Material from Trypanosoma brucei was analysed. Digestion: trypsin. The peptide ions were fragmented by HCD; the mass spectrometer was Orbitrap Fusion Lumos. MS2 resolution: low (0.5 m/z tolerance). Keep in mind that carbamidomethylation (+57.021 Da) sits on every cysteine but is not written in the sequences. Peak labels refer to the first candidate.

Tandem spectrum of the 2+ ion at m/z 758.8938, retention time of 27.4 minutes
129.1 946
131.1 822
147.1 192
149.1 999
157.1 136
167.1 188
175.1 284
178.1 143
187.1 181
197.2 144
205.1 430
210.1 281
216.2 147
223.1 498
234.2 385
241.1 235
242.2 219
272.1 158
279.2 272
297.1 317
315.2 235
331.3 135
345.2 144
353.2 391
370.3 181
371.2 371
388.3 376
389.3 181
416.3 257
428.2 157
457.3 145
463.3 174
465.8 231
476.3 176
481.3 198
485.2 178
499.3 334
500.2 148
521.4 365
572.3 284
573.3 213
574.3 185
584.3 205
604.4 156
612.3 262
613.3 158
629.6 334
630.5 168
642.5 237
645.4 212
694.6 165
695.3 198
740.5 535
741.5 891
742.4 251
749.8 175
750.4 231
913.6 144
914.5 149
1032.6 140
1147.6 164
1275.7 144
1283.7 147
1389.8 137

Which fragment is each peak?
- y1 +K, 147.1
- y2 +S, 234.2
- y4 +LE, 476.3
- y5 +Q, 604.4
- y6 +H, 741.5
- y6^2, 371.2
- y8 +YQ, 1032.6
- y9 +D, 1147.6
- y10 +Q, 1275.7
- b3 +KLQ, 370.3
- b4 +D, 485.2
- b7 +YQH, 913.6
- b8^2 +Q, 521.4
- b10 +LE, 1283.7
- b10^2, 642.5
- y1-H2O, 129.1
- y2-H2O, 216.2
- y3-H2O, 345.2
- b3-NH3, 353.2
- a4 or b7^2, 457.3
- precursor-H2O^2, 749.8
- y6 M+1, 742.4

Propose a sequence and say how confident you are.
KLQDYQHQLESK
Assignment confidence: high
Competing matches: -